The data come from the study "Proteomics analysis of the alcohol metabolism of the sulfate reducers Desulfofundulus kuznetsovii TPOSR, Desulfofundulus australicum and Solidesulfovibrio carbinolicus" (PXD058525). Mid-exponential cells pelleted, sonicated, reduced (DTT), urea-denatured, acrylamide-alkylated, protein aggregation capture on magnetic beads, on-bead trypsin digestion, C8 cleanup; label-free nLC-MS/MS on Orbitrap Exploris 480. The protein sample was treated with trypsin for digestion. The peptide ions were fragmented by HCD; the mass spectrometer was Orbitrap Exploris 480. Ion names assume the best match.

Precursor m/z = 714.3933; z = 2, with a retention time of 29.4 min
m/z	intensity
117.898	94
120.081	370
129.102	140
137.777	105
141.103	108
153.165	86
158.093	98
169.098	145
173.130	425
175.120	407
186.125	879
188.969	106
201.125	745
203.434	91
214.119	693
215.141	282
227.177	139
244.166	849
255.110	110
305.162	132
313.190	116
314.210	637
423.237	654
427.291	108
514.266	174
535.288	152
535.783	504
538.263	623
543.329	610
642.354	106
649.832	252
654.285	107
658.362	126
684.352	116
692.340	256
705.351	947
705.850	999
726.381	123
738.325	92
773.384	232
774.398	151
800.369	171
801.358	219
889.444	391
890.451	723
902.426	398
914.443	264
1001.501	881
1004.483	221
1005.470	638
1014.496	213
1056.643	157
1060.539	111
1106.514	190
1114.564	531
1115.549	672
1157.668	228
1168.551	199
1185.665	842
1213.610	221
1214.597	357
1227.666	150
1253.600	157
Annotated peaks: y1+ +R (175.120) | y5+ (543.329) | y6+ +D (658.362) | y7+ +D (773.384) | y8+ +E (902.426) | y9+ +V (1001.501) | y11+ +LI (1227.666) | b2+ +TV (201.125) | b3+ +L (314.210) | b4+ +I (427.291) | y1-NH3+ (158.093) | a2+ (173.130)
Putative peptide: TVLIVEDDPLSAR [99%]
Mods: none
Formula: C62H106N16O22
Precursor error: +3.7 ppm
Matched intensity: 23%
Bonds covered: 8 of 12
Order not shown by the fragments: T1-V2, P9-A12
Apparently also in the isolation window: EIDRLFDDTFR [z=2] - y3+ (423.237) | b4+ (514.266) | y4+ (538.263) | b7+ (889.444)